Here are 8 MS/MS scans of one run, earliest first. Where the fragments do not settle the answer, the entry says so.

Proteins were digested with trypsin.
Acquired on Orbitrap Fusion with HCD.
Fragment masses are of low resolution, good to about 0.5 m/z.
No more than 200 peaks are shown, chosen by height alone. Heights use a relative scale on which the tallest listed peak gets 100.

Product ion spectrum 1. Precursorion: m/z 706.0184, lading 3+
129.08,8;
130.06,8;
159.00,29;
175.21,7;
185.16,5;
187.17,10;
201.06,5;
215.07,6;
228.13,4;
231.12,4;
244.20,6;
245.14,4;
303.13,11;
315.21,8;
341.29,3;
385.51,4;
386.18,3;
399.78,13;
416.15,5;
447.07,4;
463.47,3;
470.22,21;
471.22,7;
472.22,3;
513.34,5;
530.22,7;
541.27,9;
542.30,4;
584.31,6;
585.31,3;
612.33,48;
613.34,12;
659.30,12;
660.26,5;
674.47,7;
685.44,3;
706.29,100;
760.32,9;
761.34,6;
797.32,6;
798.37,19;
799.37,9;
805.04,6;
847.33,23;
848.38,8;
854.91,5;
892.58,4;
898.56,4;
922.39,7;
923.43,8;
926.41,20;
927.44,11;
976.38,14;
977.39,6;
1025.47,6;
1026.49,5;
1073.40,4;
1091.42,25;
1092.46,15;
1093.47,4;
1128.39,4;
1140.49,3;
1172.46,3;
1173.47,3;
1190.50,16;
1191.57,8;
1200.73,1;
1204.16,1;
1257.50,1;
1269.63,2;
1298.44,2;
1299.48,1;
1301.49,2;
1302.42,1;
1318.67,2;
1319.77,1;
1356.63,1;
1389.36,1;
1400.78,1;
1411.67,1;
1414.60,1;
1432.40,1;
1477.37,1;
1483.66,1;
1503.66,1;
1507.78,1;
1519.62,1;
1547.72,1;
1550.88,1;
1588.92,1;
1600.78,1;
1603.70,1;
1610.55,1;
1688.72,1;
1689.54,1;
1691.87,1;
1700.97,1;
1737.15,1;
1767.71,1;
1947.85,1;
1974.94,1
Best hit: RIAEAAWQVN(+0.98)ESTENIGAR
Confidence: confident, 99%
Calculated mass: 2115.0345 Da | Error: -0.5 ppm | Measured neutral mass: 2115.033 Da
Ion assignments: a1 (129.08), Imm-W (159.00), y1 (175.21), y2-H2O (228.13), y3 (303.13), b3 (341.29), b7++ (399.78), y4 (416.15), b4 (470.22), b4 13C (471.22), b9++ (513.34), y5 (530.22), b5 (541.27), b5 13C (542.30), a6 (584.31), b6 (612.33), b6 13C (613.34), y6 (659.30), y6 13C (660.26), y7 (760.32), y7 13C (761.34), b7 (798.37), b7 13C (799.37), y8 (847.33), y8 13C (848.38), b16-H2O++ (898.56), b8 (926.41), b8 13C (927.44), y9 (976.38), y9 13C (977.39), b9 (1025.47), b9 13C (1026.49), y10-H2O (1073.40), y10 (1091.42), y10 13C (1092.46), b10 (1140.49), y11-H2O (1172.46), y11-NH3 (1173.47), y11 (1190.50), y11 13C (1191.57), b11 (1269.63), y12-NH3 (1301.49), y12-NH3 13C (1302.42), y12 (1318.67), y12 13C (1319.77), b12 (1356.63)

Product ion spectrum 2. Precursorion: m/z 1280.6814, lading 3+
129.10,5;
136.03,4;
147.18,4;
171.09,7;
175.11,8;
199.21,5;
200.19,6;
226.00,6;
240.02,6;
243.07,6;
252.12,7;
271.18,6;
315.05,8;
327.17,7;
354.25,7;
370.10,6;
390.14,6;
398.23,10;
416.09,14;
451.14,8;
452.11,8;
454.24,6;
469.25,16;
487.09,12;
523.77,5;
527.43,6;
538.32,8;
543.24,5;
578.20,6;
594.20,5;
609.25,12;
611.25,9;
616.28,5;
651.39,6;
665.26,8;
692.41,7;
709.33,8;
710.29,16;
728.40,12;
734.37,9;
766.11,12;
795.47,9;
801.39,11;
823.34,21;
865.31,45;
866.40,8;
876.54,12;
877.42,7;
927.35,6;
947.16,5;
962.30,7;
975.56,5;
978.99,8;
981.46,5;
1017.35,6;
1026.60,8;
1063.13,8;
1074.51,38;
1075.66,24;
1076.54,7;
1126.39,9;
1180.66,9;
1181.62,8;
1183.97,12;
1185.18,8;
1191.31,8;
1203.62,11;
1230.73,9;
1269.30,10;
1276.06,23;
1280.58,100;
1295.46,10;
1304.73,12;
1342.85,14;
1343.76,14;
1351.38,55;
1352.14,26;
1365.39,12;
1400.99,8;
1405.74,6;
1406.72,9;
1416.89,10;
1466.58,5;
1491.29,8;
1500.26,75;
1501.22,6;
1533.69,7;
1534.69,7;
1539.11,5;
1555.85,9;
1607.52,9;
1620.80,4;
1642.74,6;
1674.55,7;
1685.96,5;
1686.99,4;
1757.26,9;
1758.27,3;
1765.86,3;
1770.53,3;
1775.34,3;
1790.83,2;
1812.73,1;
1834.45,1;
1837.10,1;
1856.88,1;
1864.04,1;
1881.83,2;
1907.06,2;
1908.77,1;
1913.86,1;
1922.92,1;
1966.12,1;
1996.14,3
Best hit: VVQAASATLPTVPQKPSQNFQIQTTEPTPTQVYIR as its M+1 isotope
Confidence: doubtful, 20%
Next best: VVQAASATLPTVPQKPSQN(+0.98)FQIQTTEPTPTQVYIR, doubtful, 20%; VVQAASATLPTVPQ(+0.98)KPSQNFQIQTTEPTPTQVYIR, doubtful, 15%; VVQAASATLPTVPQKPSQNFQIQ(+0.98)TTEPTPTQVYIR, doubtful, 10%
Measured neutral mass: 3839.022 Da (M+1 peak)
Ion assignments (best match): Imm-Y (136.03), a2 (171.09), y1 (175.11), b2 (199.21), y2-NH3 (271.18), b3 (327.17), y6++ (390.14), b4 (398.23), b5 (469.25), b6-H2O (538.32), b8-H2O (710.29), b8 (728.40), y7 (876.54), y7 13C (877.42), y9 (1074.51), y9 13C (1075.66), y19++ (1126.39), y10 (1203.62), y11 (1304.73), y23++ (1351.38), y24++ (1400.99), y12 (1405.74), y26++ (1500.26), y13 (1533.69), y13 13C (1534.69), y32++ (1757.26)

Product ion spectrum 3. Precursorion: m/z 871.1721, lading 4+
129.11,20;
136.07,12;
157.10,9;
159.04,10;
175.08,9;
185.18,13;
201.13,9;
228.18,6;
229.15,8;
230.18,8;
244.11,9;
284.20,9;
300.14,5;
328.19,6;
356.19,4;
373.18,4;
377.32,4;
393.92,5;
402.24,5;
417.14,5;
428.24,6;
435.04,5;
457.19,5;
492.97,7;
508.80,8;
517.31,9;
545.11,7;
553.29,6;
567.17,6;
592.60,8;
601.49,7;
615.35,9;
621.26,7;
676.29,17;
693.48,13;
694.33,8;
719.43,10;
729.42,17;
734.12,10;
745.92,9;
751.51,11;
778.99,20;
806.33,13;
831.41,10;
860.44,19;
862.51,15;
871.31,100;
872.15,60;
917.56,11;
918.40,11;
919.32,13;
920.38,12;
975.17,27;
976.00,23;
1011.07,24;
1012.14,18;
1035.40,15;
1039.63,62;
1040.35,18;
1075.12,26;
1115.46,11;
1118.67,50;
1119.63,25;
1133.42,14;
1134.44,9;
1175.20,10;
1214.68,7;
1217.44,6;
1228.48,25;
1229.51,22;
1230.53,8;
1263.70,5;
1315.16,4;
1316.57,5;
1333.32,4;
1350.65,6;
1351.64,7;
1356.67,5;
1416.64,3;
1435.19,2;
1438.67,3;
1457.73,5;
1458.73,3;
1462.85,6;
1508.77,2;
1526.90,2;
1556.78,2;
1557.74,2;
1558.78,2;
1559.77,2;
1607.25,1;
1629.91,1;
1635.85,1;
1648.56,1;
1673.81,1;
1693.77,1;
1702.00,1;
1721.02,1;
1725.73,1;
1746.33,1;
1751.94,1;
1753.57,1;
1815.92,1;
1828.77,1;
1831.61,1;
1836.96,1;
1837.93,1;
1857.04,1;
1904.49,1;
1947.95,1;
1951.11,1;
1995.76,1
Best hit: ESW(+31.99)QDKVEVLSAGADDYVTKPFHIEEVMAR
Confidence: fairly confident, 85%
Calculated mass: 3480.6507 Da | Error: +2.5 ppm | Measured neutral mass: 3480.659 Da
Ion assignments: Imm-Y (136.07), y1-H2O (157.10), y1 (175.08), y2-H2O (228.18), y2-NH3 (229.15), y3 (377.32), b3-H2O (417.14), b3 (435.04), y8++ (492.97), b4-H2O (545.11), b9++ (567.17), y18+++ (693.48), y12++ (729.42), y6 (734.12), y13++ (778.99), b6 (806.33), y14++ (860.44), y15++ (918.40), y16++ (975.17), y17++ (1011.07), y18++ (1039.63), y19++ (1075.12), b9-H2O (1115.46), y20++ (1118.67), b9 (1133.42), b9 13C (1134.44), y21++ (1175.20), y10 (1228.48), b11-NH3 (1316.57), b11 (1333.32), y11 (1356.67), y12 (1457.73), y12 13C (1458.73), y13 (1556.78), y13 13C (1557.74)

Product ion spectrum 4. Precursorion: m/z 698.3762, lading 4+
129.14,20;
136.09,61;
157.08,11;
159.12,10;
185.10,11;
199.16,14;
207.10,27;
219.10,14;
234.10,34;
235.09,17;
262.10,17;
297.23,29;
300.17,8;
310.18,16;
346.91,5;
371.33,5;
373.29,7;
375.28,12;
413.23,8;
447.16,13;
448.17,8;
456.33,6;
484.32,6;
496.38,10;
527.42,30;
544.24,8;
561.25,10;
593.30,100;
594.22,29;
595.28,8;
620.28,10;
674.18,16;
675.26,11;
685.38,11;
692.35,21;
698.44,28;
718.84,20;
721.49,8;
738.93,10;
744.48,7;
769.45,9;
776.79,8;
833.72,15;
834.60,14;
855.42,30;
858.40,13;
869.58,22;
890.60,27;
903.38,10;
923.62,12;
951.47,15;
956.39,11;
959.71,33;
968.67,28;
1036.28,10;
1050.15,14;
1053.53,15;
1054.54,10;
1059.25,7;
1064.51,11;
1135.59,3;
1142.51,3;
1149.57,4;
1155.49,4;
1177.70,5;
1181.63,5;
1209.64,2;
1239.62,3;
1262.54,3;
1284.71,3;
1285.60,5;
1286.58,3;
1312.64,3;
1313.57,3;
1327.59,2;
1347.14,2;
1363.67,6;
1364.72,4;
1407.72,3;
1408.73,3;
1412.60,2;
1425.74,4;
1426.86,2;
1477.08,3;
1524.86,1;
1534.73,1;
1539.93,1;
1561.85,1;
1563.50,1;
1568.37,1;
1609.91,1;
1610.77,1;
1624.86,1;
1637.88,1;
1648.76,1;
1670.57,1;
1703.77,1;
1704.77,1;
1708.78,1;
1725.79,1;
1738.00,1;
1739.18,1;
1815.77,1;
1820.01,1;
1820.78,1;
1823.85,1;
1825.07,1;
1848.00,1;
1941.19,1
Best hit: NFIDAIIKEK(+42.01)INPAGAPTYVPGEYK
Confidence: tentative, 60%
Next best: NFIDAIIK(+42.01)EKINPAGAPTYVPGEYK, doubtful, 10%
Too few site-determining ions to place the modification firmly.
Measured neutral mass: 2789.476 Da
Ion assignments (best match): y1-H2O (129.14), Imm-Y (136.09), a2 (234.10), b2 (262.10), y5++ (297.23), y2 (310.18), y6++ (346.91), b3 (375.28), y4 (496.38), y9++ (527.42), b5-NH3 (544.24), b5 (561.25), y5 (593.30), y5 13C (594.22), y6 (692.35), b12++ (721.49), b7-H2O (769.45), y7 (855.42), b16++ (869.58), y8 (956.39), b18-H2O++ (959.71), b18++ (968.67), b19++ or y19-H2O++ (1050.15), y9 (1053.53), y9 13C (1054.54), y19++ (1059.25), y11 (1181.63), b14 (1609.91), b16 (1738.00)

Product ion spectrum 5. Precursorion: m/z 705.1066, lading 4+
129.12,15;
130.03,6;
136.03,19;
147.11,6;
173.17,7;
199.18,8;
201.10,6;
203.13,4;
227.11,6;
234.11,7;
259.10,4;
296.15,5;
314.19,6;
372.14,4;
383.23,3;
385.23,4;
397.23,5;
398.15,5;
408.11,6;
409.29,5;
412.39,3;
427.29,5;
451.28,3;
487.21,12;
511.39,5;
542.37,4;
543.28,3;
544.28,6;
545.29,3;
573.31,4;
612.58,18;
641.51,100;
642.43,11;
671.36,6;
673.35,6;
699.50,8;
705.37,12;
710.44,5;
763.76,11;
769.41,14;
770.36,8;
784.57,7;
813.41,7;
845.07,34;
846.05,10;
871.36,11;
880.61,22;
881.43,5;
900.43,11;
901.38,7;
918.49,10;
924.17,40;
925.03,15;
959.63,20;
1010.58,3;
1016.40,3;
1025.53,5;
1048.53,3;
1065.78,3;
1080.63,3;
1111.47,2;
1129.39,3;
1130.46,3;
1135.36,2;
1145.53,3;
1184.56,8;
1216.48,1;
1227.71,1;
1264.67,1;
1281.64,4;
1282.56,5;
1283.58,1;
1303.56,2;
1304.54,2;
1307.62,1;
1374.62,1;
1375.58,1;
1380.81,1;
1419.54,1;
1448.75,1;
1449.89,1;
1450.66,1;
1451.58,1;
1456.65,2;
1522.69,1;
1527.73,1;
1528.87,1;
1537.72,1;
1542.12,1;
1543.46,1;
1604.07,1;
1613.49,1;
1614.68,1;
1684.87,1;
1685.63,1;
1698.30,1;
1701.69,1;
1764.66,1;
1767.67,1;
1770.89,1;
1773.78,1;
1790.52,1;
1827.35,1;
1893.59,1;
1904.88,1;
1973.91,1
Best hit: VKGLIEEMASAYEDPK(+42.01)EVIEFYSK
Confidence: doubtful, 35%
Measured neutral mass: 2816.397 Da
Ion assignments: y1-H2O (129.12), Imm-Y (136.03), y1 (147.11), y3++ (199.18), y2 (234.11), b7++ (385.23), y3 (397.23), b5 (511.39), y4 (544.28), y10++ (641.51), y5 (673.35), y12++ or y19-H2O+++ (763.76), b7 (769.41), b7 13C (770.36), y13++ (845.07), y14-H2O++ (871.36), y14++ (880.61), b8 (900.43), b8 13C (901.38), y15++ (924.17), y16++ (959.63), y18-H2O++ (1080.63), b11-H2O (1111.47), y9 (1184.56), y10 (1281.64)

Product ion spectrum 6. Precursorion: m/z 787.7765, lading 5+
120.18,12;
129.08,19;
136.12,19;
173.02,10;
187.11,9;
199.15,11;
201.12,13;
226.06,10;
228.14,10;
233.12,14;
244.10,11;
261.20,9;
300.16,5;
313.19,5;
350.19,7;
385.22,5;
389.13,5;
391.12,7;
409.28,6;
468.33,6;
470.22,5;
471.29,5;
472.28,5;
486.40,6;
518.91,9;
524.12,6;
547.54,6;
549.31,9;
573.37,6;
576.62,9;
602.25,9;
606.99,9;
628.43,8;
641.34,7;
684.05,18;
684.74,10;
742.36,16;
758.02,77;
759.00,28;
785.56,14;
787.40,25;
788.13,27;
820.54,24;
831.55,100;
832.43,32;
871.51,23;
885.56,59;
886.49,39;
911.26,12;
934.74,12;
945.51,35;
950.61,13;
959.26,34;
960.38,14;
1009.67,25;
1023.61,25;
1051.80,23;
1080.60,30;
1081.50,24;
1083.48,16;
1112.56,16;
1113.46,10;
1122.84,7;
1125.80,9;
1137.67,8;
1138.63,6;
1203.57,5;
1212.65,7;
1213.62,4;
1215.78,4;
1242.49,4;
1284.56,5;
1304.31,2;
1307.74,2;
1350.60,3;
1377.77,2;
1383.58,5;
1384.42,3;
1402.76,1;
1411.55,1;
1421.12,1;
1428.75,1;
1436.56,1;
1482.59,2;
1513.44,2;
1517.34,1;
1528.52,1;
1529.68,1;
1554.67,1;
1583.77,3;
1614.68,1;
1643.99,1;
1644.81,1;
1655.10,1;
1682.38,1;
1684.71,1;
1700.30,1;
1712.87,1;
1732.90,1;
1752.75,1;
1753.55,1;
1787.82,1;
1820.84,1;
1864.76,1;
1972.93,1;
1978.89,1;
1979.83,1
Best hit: M(+15.99)MRPGEPPTREAAESLFEN(+0.98)LFFSEDRYDLSAVGR
Confidence: doubtful, 35%
Measured neutral mass: 3933.846 Da
Ion assignments: Imm-F (120.18), Imm-Y (136.12), b2-H2O (261.20), y3-H2O (313.19), y4-NH3 (385.22), y5-H2O (471.29), y9++ (518.91), y10++ or b10-H2O++ (576.62), y6 (602.25), y13++ (758.02), b14++ (785.56), y14++ (831.55), b16++ (885.56), y16++ (945.51), b17++ (959.26), b18++ (1023.61), y18++ (1083.48), b20++ (1137.67), b22++ (1284.56), y12-NH3 (1350.60)

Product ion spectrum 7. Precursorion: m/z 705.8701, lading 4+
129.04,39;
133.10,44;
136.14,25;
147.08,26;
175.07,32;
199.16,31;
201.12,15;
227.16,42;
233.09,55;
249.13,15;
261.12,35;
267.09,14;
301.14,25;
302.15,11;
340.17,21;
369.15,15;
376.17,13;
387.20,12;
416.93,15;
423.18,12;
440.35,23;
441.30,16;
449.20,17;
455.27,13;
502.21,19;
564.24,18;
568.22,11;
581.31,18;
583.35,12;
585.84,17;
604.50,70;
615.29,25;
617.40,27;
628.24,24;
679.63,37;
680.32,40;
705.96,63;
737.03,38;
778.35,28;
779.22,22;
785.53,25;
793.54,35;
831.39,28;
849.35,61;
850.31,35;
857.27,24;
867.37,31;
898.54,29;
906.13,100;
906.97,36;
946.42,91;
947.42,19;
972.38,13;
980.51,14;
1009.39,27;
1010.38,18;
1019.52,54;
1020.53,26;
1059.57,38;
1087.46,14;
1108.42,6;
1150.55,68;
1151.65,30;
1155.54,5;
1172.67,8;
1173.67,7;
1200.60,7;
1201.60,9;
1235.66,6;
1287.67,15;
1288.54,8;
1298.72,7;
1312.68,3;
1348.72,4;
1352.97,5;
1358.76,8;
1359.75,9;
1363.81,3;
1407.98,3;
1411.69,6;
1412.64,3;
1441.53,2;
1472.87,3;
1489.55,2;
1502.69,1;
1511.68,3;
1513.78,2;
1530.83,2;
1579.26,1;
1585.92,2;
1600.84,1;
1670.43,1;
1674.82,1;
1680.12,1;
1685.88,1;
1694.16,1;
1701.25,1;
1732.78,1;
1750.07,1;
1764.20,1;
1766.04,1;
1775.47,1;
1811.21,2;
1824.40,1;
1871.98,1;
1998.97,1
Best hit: no confident match
Measured neutral mass: 2819.451 Da

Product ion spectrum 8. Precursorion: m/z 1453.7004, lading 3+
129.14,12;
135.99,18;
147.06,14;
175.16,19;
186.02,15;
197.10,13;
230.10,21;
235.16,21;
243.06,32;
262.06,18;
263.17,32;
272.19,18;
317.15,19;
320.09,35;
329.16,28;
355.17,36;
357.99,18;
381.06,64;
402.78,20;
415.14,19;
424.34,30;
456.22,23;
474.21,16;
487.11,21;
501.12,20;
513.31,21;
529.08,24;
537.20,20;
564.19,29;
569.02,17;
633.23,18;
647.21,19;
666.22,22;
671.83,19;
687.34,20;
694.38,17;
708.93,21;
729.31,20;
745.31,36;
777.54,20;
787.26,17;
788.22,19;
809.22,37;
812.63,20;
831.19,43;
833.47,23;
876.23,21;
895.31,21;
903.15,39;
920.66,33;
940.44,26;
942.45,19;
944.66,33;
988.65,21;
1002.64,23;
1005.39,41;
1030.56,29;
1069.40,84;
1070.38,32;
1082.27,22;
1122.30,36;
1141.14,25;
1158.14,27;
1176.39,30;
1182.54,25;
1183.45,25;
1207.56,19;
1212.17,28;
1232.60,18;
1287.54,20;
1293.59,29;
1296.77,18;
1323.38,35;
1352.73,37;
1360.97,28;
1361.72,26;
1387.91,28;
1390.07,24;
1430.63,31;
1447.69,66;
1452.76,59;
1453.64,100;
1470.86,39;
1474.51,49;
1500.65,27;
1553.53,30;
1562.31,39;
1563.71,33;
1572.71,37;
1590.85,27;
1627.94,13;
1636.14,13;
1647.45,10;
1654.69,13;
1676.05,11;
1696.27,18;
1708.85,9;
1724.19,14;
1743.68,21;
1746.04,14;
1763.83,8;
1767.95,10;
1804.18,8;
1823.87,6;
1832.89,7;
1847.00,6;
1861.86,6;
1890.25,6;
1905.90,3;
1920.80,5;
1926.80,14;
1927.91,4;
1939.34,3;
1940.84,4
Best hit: VYGLSLSEFFSEPEKPDEPQVVINQDDLIEMGSQGVSM(+15.99)K as its M+1 isotope
Confidence: leaning, 70%
Next best: VYGLSLSEFFSEPEKPDEPQ(+0.98)VVINQDDLIEMGSQGVSM(+15.99)K, doubtful, 10%
Either deamidation, or the instrument picked a heavier isotope.
Measured neutral mass: 4358.079 Da (M+1 peak)
Ion assignments (best match): y1-H2O (129.14), Imm-Y (135.99), y1 (147.06), a2 (235.16), b2 (263.17), b3 (320.09), y3 (381.06), b4-H2O (415.14), y5 (537.20), b6 (633.23), y6-H2O (647.21), y8 (809.22), y9 (940.44), y10 (1069.40), y10 13C (1070.38), y11 (1182.54), y24++ (1323.38), precursor-H2O+++ (1447.69), b26++ (1474.51), y27++ (1500.65), y16 (1767.95), b32++ (1804.18)